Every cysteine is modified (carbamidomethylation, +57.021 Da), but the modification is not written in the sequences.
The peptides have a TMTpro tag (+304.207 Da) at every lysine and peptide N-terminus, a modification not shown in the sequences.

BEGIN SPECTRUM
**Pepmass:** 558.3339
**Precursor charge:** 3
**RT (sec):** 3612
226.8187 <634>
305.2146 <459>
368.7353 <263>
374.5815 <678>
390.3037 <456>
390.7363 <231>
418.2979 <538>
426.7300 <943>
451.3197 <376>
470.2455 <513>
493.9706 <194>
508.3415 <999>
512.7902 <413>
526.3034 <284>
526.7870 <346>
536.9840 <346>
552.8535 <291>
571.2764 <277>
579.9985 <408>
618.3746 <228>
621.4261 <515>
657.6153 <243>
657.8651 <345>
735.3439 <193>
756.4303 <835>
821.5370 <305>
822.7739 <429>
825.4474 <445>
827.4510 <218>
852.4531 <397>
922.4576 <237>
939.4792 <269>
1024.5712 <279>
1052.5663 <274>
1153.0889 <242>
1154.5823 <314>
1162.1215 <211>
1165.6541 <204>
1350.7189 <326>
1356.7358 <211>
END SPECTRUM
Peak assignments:
305.2146 tag ion
426.7300 b4++
451.3197 y1
470.2455 b5++
508.3415 y2
526.7870 b6++
621.4261 y3
821.5370 y5
852.4531 b4
922.4576 b5-NH3
939.4792 b5
1024.5712 a6
1052.5663 b6
1165.6541 b7
Leading candidate: RFEDSIIGK 0.99
Modifications: only the fixed ones | Molecular formula: C63[13C]14H127N15[15N]4O21 | Calculated monoisotopic mass: 1671.9805 Da | Precursor mass error: -0.4 ppm | From protein: Serine aminopeptidase S33 domain-containing protein (Bd0878, Q6MPH6)

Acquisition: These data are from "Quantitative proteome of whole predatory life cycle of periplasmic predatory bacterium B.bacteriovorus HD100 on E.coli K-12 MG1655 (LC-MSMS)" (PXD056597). The biological material was derived from Bdellovibrio bacteriovorus HD100. Conditions of this sample: strain: HD100 and K-12 MG1655; material: cell pellet; genotype: wild type; medium: Ca/HEPES buffer. Digestion was done with trypsin. The measurements were made on Orbitrap Fusion Lumos.